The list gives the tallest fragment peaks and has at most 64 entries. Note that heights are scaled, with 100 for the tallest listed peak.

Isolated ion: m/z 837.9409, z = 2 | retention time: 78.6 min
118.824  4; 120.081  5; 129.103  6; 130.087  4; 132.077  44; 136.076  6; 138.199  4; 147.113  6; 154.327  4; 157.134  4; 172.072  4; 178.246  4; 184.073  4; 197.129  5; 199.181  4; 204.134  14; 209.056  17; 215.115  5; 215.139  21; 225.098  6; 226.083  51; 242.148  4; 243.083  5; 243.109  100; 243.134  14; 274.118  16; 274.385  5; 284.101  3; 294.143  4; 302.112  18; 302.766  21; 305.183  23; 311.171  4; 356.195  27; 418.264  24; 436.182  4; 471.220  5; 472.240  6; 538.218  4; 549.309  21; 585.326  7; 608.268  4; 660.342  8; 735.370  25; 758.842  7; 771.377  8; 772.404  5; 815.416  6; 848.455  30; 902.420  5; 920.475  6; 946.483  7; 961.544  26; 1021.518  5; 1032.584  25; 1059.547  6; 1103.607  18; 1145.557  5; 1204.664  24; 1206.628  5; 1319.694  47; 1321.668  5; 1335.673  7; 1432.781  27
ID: NQIDTAALIE[Carbamidomethyl]MLTGK, 0.90
Modifications: carbamidomethylation on E10 | Molecular formula: C71H123N19O25S | Share of listed intensity explained: 65% | Backbone bonds with an ion: 13 of 14 | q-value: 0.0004 | Residues the ladder does not order: N1-Q2
Explained peaks:
118.824  4 none; 120.081  5 none; 129.103  6 y1-18; 130.087  4 y1-17; 132.077  44 none; 136.076  6 none; 138.199  4 none; 147.113  6 y1; 154.327  4 none; 157.134  4 none; 172.072  4 none; 178.246  4 none; 184.073  4 none; 197.129  5 int. LT-18; 199.181  4 none; 204.134  14 y2; 209.056  17 none; 215.115  5 a2; 215.139  21 int. LT; 225.098  6 b2-18; 226.083  51 b2-17; 242.148  4 none; 243.083  5 none; 243.109  100 b2; 243.134  14 none; 274.118  16 none; 274.385  5 none; 284.101  3 none; 294.143  4 none; 302.112  18 none; 302.766  21 none; 305.183  23 y3; 311.171  4 none; 356.195  27 b3; 418.264  24 y4; 436.182  4 none; 471.220  5 b4; 472.240  6 none; 538.218  4 none; 549.309  21 y5; 585.326  7 none; 608.268  4 none; 660.342  8 y12^2; 735.370  25 y6; 758.842  7 none; 771.377  8 none; 772.404  5 y14-17^2; 815.416  6 none; 848.455  30 y7; 902.420  5 none; 920.475  6 none; 946.483  7 none; 961.544  26 y8; 1021.518  5 none; 1032.584  25 y9; 1059.547  6 none; 1103.607  18 y10; 1145.557  5 none; 1204.664  24 y11; 1206.628  5 none; 1319.694  47 y12; 1321.668  5 none; 1335.673  7 none; 1432.781  27 y13

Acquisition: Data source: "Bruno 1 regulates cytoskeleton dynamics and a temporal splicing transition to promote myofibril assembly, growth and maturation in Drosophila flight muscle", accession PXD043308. Sample species: Drosophila melanogaster. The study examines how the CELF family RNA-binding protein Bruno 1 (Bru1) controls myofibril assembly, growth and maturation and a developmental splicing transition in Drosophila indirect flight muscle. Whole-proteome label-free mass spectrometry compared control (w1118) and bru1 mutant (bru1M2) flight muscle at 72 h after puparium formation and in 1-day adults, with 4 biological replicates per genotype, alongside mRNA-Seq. Sample conditions: material: flight muscle. The digest was prepared with trypsin. Acquisition details: instrument Q Exactive HF, fragmentation HCD.